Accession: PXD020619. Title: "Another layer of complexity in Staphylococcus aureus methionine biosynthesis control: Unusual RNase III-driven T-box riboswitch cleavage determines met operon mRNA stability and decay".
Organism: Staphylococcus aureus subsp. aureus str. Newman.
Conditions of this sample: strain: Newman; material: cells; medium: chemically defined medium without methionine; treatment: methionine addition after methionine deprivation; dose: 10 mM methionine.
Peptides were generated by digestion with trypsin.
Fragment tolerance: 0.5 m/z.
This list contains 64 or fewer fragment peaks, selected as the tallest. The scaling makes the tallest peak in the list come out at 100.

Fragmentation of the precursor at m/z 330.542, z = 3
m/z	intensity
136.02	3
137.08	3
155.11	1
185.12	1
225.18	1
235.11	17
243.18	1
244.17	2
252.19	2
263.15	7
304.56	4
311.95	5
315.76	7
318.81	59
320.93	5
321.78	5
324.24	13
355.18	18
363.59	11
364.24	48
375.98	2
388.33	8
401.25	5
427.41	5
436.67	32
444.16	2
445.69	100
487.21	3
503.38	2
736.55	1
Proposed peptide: VYSHVLK[+8.0142]K[+8.0142], 99%
Monoisotopic mass: 988.6040 Da; Explained intensity: 64%; Backbone bonds with an ion: 5 of 7; Organism: Staphylococcus aureus; Precursor neutral mass: 988.604 Da; Order not fixed by the main ion series: V5-K7
Ion assignments: 136.02 imm. Y, 155.11 y(1), 235.11 a(2) or b(4)-H2O++, 252.19 y(4)++, 263.15 b(2), 320.93 y(5)++, 355.18 y(6)-H2O++, 364.24 y(6)++, 436.67 y(7)-H2O++, 445.69 y(7)++, 487.21 b(4), 503.38 y(4)